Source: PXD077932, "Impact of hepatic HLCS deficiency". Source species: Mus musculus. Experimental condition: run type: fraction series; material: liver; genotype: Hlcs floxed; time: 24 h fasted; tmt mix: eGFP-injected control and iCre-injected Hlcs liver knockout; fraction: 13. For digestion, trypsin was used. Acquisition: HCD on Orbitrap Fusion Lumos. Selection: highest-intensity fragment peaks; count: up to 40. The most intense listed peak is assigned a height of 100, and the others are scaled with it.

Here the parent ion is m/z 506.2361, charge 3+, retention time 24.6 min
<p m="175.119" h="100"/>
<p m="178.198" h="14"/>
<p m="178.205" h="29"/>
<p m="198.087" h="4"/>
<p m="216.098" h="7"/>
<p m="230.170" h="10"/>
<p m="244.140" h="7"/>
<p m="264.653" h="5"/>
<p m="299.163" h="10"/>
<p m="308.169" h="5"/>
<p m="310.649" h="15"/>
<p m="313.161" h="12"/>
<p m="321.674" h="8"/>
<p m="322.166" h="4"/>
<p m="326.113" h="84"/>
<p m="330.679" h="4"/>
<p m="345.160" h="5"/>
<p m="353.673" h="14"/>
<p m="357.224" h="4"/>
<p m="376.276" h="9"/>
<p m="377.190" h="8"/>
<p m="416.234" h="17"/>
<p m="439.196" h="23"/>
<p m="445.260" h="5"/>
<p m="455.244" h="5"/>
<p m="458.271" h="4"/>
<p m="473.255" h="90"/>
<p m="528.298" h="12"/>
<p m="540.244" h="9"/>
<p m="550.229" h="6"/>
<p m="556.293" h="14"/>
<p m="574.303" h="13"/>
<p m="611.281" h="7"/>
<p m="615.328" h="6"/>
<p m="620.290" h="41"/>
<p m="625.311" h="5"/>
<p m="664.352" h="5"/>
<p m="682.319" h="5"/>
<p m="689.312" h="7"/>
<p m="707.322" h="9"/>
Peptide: (tmt)-GEGM(ox)SQAATIC(triox)R
Reliability: good, 90%
Chemical formula: C55[13C]4H102N17[15N]O24S2
Calculated mass: 1515.6860 Da
Mass error: +0.3 ppm
Matched intensity: 68%
From protein: Fumarylacetoacetase (Fah, P35505)
Residues: 305-316
Organism: Mus musculus
Peak labels: y1 (175.119); internal-SQ-H2O (198.087); internal-SQ (216.098); whole tag (230.170); y2 (326.113); b2 (416.234); y3 (439.196); a3 (445.260); b3-H2O (455.244); b3 (473.255); y4 (540.244); b4-CH4SO (556.293); y5 (611.281); b4 (620.290); y6 (682.319); b5-H2O (689.312); b5 (707.322)